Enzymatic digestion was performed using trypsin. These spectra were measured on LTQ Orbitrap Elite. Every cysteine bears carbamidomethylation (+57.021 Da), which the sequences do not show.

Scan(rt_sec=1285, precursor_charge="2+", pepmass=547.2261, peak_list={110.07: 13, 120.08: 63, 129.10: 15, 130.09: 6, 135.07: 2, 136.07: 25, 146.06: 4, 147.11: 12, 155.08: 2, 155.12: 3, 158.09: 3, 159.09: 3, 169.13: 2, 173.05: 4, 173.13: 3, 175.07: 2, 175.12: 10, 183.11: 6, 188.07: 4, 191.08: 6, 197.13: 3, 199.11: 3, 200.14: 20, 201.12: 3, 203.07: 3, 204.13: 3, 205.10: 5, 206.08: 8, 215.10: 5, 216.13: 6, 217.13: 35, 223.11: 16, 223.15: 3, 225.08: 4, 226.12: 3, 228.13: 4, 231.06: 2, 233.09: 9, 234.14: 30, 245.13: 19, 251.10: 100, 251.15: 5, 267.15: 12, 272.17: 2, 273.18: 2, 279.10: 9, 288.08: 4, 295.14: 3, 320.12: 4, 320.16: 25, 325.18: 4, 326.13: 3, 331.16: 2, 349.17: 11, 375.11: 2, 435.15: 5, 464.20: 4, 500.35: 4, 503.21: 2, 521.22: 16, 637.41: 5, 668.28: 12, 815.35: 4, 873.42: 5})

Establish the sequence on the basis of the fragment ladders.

Precursor m/z = 547.2261, charge = 2+, neutral mass = 1092.438 Da.

Reading the y ions from the C-terminus, with water plus a proton (19.018) as the start:
y1 147.11: +128.09 = K
y2 234.14: +87.03 = S
y3 349.17: +115.03 = D
y4 464.20: +115.03 = D
y5 521.22: +57.02 = G
y6 668.28: +147.06 = F
y7 815.35: +147.07 = F
Whole peptide (MH+) minus the last y ion: 278.09 = possibly D + Y, or F + M, or M + M(+15.99) (order not shown)

These steps get as far as {278.09}FFGDDSK, leaving the gaps open.

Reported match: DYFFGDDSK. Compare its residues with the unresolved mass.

DY accounts for the 278.09 gap (calc. 278.090).
The peptide's calculated mass is 1092.440 Da.

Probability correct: 99%
What each peak is:
251.10: a2
120.08: imm. F
234.14: y2
136.07: imm. Y
521.22: y5
129.10: y1-H2O
267.15: int FF-CO
147.11: y1
668.28: y6
349.17: y3
279.10: b2
130.09: y1-NH3
216.13: y2-H2O
205.10: int FG
435.15: int FGDD
464.20: y4
320.12: int FGD
288.08: int GDD
815.35: y7
173.05: int GD
203.07: int DS
326.13: y6-NH3^2
295.14: int FF
503.21: y5-H2O
331.16: y3-H2O
231.06: int DD
375.11: int GDDS
175.07: int DS-CO